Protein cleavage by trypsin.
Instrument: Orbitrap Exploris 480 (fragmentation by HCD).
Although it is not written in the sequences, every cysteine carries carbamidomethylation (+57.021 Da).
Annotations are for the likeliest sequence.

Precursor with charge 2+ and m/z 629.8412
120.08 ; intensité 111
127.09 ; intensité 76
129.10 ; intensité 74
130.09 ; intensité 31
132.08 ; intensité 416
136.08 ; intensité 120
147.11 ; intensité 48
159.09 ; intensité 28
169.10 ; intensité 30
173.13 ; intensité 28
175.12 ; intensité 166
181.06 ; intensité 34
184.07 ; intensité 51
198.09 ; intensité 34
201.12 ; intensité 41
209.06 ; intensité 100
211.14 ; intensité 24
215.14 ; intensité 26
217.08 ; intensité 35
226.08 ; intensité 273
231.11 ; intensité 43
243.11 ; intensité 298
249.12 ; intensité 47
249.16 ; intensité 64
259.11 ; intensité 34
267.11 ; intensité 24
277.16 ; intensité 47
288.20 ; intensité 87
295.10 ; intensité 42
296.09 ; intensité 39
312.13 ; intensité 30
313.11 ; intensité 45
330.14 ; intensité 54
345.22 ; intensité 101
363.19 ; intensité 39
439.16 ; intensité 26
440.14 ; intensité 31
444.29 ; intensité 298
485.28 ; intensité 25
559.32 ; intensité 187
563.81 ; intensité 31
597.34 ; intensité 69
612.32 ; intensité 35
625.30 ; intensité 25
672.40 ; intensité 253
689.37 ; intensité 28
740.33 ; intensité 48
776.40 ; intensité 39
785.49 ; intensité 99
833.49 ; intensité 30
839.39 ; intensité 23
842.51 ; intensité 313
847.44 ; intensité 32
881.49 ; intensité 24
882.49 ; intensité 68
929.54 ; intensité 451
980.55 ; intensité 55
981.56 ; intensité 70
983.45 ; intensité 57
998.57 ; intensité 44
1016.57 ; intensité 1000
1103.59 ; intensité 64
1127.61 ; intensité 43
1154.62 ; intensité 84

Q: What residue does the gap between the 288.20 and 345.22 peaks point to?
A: A residue mass of 57.02, that of glycine (G), matches the observed gap of 57.02.

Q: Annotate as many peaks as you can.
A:
175.12  y1
226.08  b2-NH3
243.11  b2
288.20  y2
312.13  b3-H2O
313.11  b3-NH3
330.14  b3
345.22  y3
444.29  y4
559.32  y5
563.81  y11-H2O(2+)
672.40  y6
785.49  y7
842.51  y8
929.54  y9
998.57  y10-H2O
1016.57  y10
1127.61  y11-NH3

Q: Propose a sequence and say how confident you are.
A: NQSSGLLDVGLR
Probability: 0.99